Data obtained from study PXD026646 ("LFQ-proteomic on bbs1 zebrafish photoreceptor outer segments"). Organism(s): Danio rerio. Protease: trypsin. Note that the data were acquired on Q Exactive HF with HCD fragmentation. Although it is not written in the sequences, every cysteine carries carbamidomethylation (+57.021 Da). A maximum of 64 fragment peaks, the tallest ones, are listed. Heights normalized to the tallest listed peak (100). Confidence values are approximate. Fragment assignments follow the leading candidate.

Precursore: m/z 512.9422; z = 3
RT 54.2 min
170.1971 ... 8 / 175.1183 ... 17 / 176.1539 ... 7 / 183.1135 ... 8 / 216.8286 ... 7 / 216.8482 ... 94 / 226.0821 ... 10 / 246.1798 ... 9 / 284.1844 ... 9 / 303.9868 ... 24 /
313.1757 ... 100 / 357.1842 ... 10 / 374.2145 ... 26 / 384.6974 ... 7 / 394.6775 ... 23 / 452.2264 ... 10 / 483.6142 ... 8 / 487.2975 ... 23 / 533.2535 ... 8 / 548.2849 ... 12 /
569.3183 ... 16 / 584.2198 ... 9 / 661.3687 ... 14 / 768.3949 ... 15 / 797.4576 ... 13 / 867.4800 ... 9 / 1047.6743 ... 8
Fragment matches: y(1) 175.1183, y(3) 374.2145, y(4) 487.2975, y(11)(2+) 661.3687, b(4) 452.2264, y(3)-17 357.1842, b(5)-17 548.2849
ID: QSVHLLENELQAR
Certainty: strong
Mods: none | Molecular formula: C65H109N21O22 | Bonds covered: 5 of 12 | Protein's organism: Danio rerio | Order taken from the database: Q1-S2, V3-H4, L5-E9, Q11-A12